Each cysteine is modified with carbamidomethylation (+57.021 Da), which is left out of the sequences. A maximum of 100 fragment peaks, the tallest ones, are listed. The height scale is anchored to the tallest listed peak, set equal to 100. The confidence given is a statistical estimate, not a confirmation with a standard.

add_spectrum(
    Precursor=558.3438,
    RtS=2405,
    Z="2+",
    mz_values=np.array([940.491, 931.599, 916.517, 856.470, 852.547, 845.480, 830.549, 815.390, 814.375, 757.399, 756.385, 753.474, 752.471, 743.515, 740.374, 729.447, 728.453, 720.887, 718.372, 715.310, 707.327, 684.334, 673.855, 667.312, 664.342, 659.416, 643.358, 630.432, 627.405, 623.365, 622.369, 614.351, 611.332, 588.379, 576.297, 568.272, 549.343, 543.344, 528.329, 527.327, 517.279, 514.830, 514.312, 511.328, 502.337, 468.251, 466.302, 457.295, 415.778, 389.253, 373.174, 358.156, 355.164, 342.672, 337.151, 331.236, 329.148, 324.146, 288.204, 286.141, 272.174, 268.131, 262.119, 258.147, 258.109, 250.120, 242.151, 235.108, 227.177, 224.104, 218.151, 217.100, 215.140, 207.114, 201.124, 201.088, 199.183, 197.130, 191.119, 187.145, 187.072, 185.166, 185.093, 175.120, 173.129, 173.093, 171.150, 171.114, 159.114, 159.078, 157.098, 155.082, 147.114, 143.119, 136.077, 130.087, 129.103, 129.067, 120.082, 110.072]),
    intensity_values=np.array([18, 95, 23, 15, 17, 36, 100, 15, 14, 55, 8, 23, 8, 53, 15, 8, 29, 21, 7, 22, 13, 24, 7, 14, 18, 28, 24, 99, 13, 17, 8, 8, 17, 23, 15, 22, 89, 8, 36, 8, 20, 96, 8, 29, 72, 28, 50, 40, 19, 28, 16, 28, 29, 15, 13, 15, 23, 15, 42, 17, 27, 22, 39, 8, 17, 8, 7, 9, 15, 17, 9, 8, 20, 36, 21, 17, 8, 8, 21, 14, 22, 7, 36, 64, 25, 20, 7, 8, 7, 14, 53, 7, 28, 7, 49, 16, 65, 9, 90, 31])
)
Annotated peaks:
  175.120 y1
  288.204 y2
  389.253 y3
  502.337 y4
  630.432 y5
  743.515 y6
  830.549 y7
  415.778 y7++
  931.599 y8
  466.302 y8++
  514.830 y9++
  185.093 b2
  286.141 b3
  373.174 b4
  614.351 b6
  457.295 y8-H2O++
  268.131 b3-H2O
  355.164 b4-H2O
  468.251 b5-H2O
  157.098 a2
  258.147 a3
  549.343 precursor-H2O++
  173.129 int. SL-CO
  187.145 int. IT-CO
  197.130 int. IT-H2O
  201.124 int. SL
  215.140 int. IT
Assignment: SPTSLKITLR, probability 99%
Modifications: none
Formula: C49H90N14O15
Monoisotopic mass: 1114.6710 Da
Error: +1.8 ppm
Explained intensity: 45%
Bond coverage: 9 of 9
Organism: Homo sapiens
Neutral mass: 1114.673 Da
Residues whose order the peaks leave open: none

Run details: Sampled organism(s): Homo sapiens. Fragmentation was done with HCD.